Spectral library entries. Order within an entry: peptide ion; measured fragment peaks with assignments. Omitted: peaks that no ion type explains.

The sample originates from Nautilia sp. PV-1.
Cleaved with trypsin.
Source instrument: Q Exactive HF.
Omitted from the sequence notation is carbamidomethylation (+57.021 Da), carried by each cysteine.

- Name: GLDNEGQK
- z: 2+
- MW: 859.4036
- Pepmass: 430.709
mz	RA	Ion
129.10	10	y1-H2O
130.09	7	y1-NH3
143.12	100	a2
147.11	9	y1
171.11	17	b2
186.09	3	int GQ
229.12	2	int LD
230.08	6	int DN
244.09	2	int NE
257.16	2	y2-H2O
258.14	6	a3
275.17	3	y2
286.14	2	b3
315.17	4	y3-NH3
332.19	18	y3
359.12	6	int DNE
416.14	4	int DNEG
443.22	3	y4-H2O
461.24	6	y4
558.25	4	y5-NH3
575.28	16	y5
672.30	4	y6-H2O
673.28	9	y6-NH3
690.30	57	y6
END
How sure: confident, 99%

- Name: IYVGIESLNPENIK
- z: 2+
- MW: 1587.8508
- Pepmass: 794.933
mz	RA	Ion
130.09	4	y1-NH3
136.08	39	imm(Y)
147.11	10	y1
227.10	3	int PE
235.14	13	int YV-CO
249.16	86	a2
260.20	7	y2
263.14	11	int YV
270.18	13	int VGI
277.15	100	b2
300.16	4	int GIE
320.16	12	int YVG
341.15	10	int NPE
374.24	12	y3
376.22	8	b3
399.22	7	int VGIE
405.25	13	a4
433.24	20	b4
454.23	11	int LNPE
583.31	8	y5-NH3
600.33	84	y5
697.35	6	y6-NH3
714.38	40	y6
827.46	15	y7
914.49	42	y8
1025.52	13	y9-H2O
1043.53	71	y9
1156.62	15	y10
1213.64	66	y11
1312.71	33	y12
END
How sure: confident, 99%

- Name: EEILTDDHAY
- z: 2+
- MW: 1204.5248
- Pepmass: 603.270
mz	RA	Ion
102.06	8	a1
110.07	25	imm(H)
199.18	15	int IL-CO
209.10	20	int HA
215.14	13	int LT
227.18	8	int IL
231.10	68	a2
241.08	49	b2-H2O
253.09	16	int DH
259.09	100	b2
324.13	13	int DHA
354.17	32	b3-H2O
368.12	17	int DDH
372.18	17	b3
390.18	33	y3
439.16	16	int DDHA
469.17	36	int TDDH
505.20	23	y4
620.23	30	y5
703.27	13	y6-H2O
721.28	97	y6
834.36	63	y7
947.45	24	y8
END
How sure: confident, 99%

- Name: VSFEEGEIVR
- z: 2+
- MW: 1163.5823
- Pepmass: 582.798
mz	RA	Ion
120.08	89	imm(F)
158.09	3	y1-NH3
159.11	26	a2
169.10	3	b2-H2O
175.12	38	y1
187.07	6	int EG
187.11	22	b2
207.11	33	int SF-CO
235.11	14	int SF
249.12	27	int FE-CO
274.19	10	y2
277.12	24	int FE
316.17	13	b3-H2O
364.15	3	int SFE
387.27	17	y3
516.31	3	y4
573.33	72	y5
684.37	8	y6-H2O
702.38	100	y6
813.41	16	y7-H2O
831.42	75	y7
978.49	57	y8
1047.51	7	y9-H2O
1065.52	60	y9
END
How sure: confident, 99%